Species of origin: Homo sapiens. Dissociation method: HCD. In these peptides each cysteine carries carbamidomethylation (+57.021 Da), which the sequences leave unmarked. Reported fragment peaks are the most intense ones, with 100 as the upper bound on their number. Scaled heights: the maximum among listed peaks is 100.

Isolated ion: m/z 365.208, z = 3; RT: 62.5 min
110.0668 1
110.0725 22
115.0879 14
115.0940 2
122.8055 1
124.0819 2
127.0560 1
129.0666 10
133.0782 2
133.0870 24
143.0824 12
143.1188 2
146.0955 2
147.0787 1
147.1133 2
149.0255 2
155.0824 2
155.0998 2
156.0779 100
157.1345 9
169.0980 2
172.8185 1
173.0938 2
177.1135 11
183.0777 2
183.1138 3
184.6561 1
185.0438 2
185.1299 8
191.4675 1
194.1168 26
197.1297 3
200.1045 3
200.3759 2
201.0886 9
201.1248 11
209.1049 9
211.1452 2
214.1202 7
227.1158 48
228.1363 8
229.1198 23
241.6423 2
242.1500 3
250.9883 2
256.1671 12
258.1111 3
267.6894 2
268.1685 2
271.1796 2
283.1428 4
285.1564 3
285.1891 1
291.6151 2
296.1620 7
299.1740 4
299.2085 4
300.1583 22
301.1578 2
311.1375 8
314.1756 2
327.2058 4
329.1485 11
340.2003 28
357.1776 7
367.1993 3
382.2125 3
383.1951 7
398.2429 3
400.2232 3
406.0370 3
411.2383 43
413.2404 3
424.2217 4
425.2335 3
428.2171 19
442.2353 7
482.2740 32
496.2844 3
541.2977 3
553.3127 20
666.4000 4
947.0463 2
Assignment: GAVEALAAALAH
Certainty: secure
Mods: none | Elemental formula: C48H80N14O15 | Intensity explained: 72% | From protein: Nucleolar RNA helicase 2 (DDX21, Q9NR30) | Organism: Homo sapiens | Observed mass: 1092.602 Da
Ion assignments:
156.0779,y1
227.1158,y2
340.2003,y3
411.2383,y4
482.2740,y5
241.6423,y5++
553.3127,y6
666.4000,y7
129.0666,b2
228.1363,b3
357.1776,b4
428.2171,b5
541.2977,b6
209.1049,y2-H2O
400.2232,a5
115.0879,AA-CO internal
143.0824,AA internal
157.1345,AL-CO internal
173.0938,EA-CO internal
183.0777,EA-H2O internal
185.1299,AL internal
201.0886,EA internal
201.1248,VE-CO internal
214.1202,AAA internal
229.1198,VE internal
256.1671,ALA internal
296.1620,EAL-H2O internal
300.1583,AVE internal
314.1756,EAL internal
327.2058,ALAA internal
413.2404,VEAL internal
110.0725,imm H